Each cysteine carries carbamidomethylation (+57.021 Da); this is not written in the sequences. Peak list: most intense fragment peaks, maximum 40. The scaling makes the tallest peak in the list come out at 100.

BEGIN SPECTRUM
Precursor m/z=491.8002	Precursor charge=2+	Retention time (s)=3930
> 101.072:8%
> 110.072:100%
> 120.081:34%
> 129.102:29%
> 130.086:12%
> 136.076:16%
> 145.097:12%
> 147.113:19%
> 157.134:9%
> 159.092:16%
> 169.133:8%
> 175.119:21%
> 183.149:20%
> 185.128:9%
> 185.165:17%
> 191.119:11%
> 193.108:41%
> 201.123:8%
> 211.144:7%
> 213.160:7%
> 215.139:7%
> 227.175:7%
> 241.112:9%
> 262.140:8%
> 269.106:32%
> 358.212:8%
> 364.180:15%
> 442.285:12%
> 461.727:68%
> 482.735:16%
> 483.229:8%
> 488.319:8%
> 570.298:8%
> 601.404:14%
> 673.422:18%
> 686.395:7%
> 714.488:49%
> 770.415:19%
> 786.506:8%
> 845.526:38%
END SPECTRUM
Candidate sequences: {"HMLLLLSR": "probable"}
Precursor error: +6.6 ppm | Explained intensity: 38% | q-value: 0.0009 | Source protein: Protein-glutamine gamma-glutamyltransferase K (TGM1, P22735) | Organism: Homo sapiens | Precursor neutral mass: 981.586 Da
Ion assignments: 110.072: imm H, 175.119: y1, 241.112: a2, 269.106: b2, 358.212: y3-NH3, 364.180: b3-H2O, 488.319: y4, 601.404: y5, 714.488: y6, 845.526: y7

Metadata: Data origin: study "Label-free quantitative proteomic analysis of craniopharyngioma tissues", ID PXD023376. The biological source of the sample is Homo sapiens. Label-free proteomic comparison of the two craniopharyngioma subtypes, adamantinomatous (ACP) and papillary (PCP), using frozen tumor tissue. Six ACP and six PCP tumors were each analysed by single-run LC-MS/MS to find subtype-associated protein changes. Frozen tumor tissue digested with trypsin; label-free nanoLC-MS/MS on Ultimate 3000 RSLC with EASY-Spray C18 50 cm column coupled to Q Exactive Plus, data-dependent top-15 HCD acquisition. Sample details: material: tumor tissue; clinical group: papillary craniopharyngioma. The peptides come from proteins digested with trypsin. Fragment spectra were generated by HCD and measured on Q Exactive Plus.